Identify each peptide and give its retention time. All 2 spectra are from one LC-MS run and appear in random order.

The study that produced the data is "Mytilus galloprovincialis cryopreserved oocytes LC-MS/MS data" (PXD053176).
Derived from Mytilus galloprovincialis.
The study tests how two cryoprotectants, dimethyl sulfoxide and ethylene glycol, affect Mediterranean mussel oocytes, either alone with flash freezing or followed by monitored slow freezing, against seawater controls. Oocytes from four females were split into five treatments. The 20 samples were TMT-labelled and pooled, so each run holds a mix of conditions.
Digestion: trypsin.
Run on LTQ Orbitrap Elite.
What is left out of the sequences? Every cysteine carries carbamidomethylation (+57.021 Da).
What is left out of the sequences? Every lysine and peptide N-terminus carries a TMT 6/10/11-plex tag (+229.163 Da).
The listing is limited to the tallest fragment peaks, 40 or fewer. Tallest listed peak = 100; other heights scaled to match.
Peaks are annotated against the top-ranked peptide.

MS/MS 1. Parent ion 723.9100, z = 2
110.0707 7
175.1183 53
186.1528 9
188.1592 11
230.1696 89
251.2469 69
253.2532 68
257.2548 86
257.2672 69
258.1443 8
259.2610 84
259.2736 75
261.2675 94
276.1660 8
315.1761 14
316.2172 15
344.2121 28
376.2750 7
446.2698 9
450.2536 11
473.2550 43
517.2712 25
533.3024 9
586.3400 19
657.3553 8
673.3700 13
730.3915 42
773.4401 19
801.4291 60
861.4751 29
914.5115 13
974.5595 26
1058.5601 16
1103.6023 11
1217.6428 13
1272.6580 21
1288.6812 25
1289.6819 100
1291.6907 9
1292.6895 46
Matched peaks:
175.1183 y1
230.1696 whole tag
258.1443 int(LSG)
276.1660 y2
316.2172 a1
344.2121 b1
446.2698 y4
473.2550 b2
533.3024 y5
586.3400 b3
673.3700 b4
730.3915 b5
801.4291 b6
861.4751 y9
914.5115 b7
974.5595 y10
1058.5601 b9
1103.6023 y11
Sequence: NELSGALSGLTR - 99%
tR = 120.8 min

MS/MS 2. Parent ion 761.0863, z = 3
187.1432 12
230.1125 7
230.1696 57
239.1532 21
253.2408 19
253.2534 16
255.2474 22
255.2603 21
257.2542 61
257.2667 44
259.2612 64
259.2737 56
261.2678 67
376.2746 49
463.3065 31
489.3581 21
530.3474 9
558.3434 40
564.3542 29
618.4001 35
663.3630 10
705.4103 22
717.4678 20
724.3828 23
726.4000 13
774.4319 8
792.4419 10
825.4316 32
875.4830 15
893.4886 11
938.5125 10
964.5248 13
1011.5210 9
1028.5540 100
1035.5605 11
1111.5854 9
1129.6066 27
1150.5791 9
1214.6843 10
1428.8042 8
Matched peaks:
230.1696 whole tag
376.2746 y1
489.3581 y2
530.3474 a3
558.3434 b3
618.4001 y3
705.4103 b4
717.4678 y4
774.4319 b5-18
792.4419 b5
875.4830 b6-18
893.4886 b6
964.5248 b7
1035.5605 b8
1150.5791 b9
Sequence: SQIFSTAADGQTQVEIK - 99%
tR = 125.7 min